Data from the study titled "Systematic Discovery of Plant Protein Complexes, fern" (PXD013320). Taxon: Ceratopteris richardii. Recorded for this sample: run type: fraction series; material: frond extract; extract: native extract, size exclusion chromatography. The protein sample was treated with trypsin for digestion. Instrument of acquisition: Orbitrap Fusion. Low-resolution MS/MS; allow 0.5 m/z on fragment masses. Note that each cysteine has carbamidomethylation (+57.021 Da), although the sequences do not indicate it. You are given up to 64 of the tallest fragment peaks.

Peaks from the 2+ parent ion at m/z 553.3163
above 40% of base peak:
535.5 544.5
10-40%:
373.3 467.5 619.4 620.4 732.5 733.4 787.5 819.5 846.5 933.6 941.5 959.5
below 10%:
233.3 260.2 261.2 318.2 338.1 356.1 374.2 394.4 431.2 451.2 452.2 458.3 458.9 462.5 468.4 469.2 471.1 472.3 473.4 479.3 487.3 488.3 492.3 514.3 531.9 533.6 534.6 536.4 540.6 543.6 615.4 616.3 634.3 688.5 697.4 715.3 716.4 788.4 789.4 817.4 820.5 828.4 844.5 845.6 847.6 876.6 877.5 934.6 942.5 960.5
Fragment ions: 260.2 = y(2), 373.3 = y(3), 472.3 = y(4), 619.4 = y(5), 732.5 = y(6), 819.5 = y(7), 876.6 = y(8), 933.6 = y(9), 467.5 = y(9)^2+, 487.3 = b(6), 634.3 = b(7), 733.4 = b(8), 846.5 = b(9), 959.5 = b(10), 356.1 = b(5)-H2O, 469.2 = b(6)-H2O, 715.3 = b(8)-H2O, 828.4 = b(9)-H2O, 941.5 = b(10)-H2O, 544.5 = precursor-H2O^2+, 473.4 = y(4) iso1, 488.3 = b(6) iso1, 620.4 = y(5) iso1, 716.4 = b(8)-H2O iso1, 820.5 = y(7) iso1, 847.6 = b(9) iso1, 934.6 = y(9) iso1, 942.5 = b(10)-H2O iso1, 960.5 = b(10) iso1
Call: GDGGSIFVLLK
Posterior probability: 0.99
Modifications: none
Monoisotopic mass: 1104.6179 Da
Explained intensity: 64%
Precursor neutral mass: 1104.618 Da
Order not shown by the fragments: G1-D2